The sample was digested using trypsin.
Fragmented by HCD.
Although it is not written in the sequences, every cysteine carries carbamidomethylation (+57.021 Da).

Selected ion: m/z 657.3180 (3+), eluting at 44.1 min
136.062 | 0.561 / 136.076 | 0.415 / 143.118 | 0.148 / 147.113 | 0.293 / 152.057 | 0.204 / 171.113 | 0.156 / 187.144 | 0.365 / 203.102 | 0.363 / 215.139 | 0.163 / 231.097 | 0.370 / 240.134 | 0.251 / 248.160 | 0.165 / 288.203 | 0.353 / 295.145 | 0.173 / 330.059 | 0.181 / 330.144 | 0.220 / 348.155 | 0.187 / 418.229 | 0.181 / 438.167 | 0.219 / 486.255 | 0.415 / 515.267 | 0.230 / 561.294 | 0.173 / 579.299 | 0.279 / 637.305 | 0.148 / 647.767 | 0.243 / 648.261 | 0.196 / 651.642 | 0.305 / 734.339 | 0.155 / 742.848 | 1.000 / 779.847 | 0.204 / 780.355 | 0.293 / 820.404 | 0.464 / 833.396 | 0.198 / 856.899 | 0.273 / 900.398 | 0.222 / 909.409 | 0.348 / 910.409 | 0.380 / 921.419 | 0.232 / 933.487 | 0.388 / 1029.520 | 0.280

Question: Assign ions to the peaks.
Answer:
147.113  y1
248.160  y2
820.404  y7
933.487  y8
579.299  y10++
742.848  y13++
856.899  y15++
921.419  y16++
486.255  b4
900.398  b8
734.339  y13-NH3++
240.134  b2-H2O
651.642  prec-NH3+++

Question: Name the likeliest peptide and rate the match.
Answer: KELDPDDSHLNLDETTK - confident

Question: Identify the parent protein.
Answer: Bromodomain-containing protein 9 (BRD9, Q9H8M2), residues 513 to 529.

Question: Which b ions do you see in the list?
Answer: b4 and b8.

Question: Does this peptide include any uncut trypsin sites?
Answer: Missed cleavages: 1; C-terminal to K1.